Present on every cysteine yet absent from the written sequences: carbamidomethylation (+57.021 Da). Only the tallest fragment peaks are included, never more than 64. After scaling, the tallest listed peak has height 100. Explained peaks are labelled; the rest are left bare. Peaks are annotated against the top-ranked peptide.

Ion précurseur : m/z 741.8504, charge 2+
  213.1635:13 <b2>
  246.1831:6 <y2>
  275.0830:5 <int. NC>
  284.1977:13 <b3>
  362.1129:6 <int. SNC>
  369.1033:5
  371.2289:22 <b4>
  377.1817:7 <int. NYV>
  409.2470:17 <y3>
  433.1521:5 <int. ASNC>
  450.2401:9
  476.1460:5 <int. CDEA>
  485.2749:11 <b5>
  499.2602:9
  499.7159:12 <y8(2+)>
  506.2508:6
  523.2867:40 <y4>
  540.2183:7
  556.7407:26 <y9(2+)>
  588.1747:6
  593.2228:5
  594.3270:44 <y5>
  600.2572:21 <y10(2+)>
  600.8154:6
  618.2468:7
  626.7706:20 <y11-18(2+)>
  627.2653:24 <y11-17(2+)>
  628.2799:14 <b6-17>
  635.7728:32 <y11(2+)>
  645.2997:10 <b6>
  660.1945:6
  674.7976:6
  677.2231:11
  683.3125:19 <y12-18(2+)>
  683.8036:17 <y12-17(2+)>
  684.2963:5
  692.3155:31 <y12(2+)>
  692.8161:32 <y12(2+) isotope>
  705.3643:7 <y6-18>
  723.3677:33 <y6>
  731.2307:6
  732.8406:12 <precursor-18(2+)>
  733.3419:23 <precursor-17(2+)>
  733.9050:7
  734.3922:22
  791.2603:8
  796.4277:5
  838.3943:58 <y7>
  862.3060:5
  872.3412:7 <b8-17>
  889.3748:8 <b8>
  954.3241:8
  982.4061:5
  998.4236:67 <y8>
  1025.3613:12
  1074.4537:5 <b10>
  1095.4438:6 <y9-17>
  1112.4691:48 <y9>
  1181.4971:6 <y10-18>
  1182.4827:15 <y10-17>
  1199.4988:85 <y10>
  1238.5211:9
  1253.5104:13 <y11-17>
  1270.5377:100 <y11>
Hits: {"VLASNCDEANYVK": "99%"}
PTMs: only the fixed ones; Theoretical neutral mass: 1481.6820 Da; Bond coverage: 11 of 12; Neutral mass: 1481.686 Da; Order taken from the database: V12-K13

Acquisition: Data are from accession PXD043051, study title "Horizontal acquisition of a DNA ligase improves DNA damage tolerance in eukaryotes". The origin of the sample is Adineta vaga. Experimental condition: material: whole animal soluble protein extract. Enzyme used for proteolysis: trypsin. Measured on timsTOF Pro.